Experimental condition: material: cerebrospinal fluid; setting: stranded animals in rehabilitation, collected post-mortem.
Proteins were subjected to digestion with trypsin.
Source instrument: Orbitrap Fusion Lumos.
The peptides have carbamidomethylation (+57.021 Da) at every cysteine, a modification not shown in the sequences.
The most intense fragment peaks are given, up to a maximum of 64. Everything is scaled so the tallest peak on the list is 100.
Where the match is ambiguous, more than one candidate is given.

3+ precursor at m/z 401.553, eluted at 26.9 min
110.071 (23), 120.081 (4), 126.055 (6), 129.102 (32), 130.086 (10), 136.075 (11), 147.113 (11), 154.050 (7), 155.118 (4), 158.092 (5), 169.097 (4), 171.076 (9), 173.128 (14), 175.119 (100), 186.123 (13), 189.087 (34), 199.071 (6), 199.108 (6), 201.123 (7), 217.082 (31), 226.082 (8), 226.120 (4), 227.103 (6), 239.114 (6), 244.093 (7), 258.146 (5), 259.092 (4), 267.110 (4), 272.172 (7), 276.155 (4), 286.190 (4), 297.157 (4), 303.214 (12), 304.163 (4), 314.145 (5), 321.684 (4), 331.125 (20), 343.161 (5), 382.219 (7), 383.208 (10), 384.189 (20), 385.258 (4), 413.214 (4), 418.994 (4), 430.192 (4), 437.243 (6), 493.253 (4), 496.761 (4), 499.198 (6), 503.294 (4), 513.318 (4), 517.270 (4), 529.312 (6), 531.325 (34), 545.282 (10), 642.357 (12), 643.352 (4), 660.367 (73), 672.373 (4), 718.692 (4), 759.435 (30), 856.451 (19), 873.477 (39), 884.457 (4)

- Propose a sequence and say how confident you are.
  - ISENVEEVKR, probability 0.99

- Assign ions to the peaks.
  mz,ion
158.092,y1-NH3
173.128,a2
175.119,y1
189.087,internal SE-CO
199.071,internal SE-H2O
201.123,b2
217.082,internal SE
226.082,internal EN-H2O
244.093,internal EN
259.092,internal EE
286.190,y2-NH3
303.214,y2
321.684,y5-H2O++
331.125,internal SEN
343.161,internal ENV
385.258,y3-NH3
430.192,internal SENV
437.243,y7++
493.253,y8-NH3++
513.318,y4-H2O
531.325,y4
545.282,y9++
642.357,y5-H2O
660.367,y5
759.435,y6
856.451,y7-NH3
873.477,y7

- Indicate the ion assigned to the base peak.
  It is y1 at m/z 175.119: the last residue (R), charge 1+.